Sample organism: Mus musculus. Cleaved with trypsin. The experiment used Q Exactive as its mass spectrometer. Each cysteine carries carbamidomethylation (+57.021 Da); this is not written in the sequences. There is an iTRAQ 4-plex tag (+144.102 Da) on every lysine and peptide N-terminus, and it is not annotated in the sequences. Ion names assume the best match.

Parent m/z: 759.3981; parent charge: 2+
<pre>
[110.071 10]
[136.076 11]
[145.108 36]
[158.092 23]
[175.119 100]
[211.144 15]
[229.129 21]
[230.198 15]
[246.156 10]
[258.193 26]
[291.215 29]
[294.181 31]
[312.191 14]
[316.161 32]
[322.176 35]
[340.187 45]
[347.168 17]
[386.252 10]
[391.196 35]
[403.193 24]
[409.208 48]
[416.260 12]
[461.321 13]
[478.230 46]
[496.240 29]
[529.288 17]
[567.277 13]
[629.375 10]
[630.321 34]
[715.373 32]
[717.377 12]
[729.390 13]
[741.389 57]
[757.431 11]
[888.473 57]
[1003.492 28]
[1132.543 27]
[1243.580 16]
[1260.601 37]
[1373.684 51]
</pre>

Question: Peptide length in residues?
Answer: 11 residues.

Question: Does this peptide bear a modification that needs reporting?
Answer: Modifications to report: none.

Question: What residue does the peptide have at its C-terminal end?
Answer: R (arginine).

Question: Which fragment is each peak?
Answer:
* 175.119 = y1
* 416.260 = y3
* 629.375 = y5
* 757.431 = y6
* 888.473 = y7
* 1003.492 = y8
* 1132.543 = y9
* 1260.601 = y10
* 258.193 = b1
* 386.252 = b2
* 630.321 = b4
* 158.092 = y1-NH3
* 1243.580 = y10-NH3
* 230.198 = a1
* 145.108 = cleaved tag

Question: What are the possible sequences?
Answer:
1. LQEDMQNVLQR, confident, 99%